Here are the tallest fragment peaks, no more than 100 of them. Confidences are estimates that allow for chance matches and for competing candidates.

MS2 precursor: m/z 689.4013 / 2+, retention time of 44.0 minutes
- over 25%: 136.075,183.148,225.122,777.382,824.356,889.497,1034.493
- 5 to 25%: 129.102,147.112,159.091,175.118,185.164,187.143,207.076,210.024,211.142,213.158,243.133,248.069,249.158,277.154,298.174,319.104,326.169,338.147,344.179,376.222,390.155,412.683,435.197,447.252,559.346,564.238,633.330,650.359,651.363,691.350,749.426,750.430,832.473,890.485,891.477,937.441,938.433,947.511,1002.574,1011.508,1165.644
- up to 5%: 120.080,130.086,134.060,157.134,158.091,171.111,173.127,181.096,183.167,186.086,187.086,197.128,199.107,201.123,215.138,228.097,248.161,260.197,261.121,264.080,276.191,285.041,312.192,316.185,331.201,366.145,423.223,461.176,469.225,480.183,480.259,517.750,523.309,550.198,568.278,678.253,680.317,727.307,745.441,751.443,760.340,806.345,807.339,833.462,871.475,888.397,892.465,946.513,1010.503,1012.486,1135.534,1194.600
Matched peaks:
ion	m/z
y1-H2O	129.102
y1-NH3	130.086
Y immonium	136.075
y1	147.112
a2	185.164
b2	213.158
y2	248.161
b3	376.222
y5	559.346
y7	745.441
y8	832.473
y9-H2O	871.475
y9	889.497
y10	1002.574
y11	1165.644
Candidates:
- VLYIGSSVPTITK [99%]
Chemical formula: C64H108N14O19; Intensity explained: 21%; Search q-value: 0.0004; Taxon: Caenorhabditis elegans; Neutral mass: 1376.788 Da

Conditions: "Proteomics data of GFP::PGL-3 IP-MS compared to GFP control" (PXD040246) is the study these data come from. The sample comes from Caenorhabditis elegans. The sample: material: embryos; treatment: heat stress (26 °C); extract: GFP-Trap immunoprecipitation. Proteins were proteolysed with trypsin. The instrument in this experiment was Orbitrap Exploris 480; ions were fragmented by HCD.